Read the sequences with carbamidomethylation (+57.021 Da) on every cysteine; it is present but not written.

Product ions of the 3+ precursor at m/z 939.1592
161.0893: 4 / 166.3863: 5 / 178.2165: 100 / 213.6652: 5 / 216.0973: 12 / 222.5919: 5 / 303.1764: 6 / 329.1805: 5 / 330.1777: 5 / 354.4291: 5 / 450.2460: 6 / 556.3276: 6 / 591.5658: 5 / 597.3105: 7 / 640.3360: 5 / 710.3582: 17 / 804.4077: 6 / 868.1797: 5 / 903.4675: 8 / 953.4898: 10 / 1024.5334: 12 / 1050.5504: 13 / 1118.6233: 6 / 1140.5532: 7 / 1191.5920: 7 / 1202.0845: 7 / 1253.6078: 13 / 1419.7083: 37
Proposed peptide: SQLSK[GG]PWGITALPSGQFVVTDVEGGK [60%] or anything else [40%]
Marked peaks: 216.0973 -> b2; 329.1805 -> b3; 640.3360 -> b5-H2O; 710.3582 -> y14^2+; 804.4077 -> y8; 903.4675 -> y9; 1050.5504 -> y10; 1419.7083 -> y14

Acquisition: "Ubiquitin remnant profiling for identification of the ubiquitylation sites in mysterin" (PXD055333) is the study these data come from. Derived from Homo sapiens. The proteins had been digested by trypsin. Data were collected with HCD fragmentation on Orbitrap Fusion Lumos.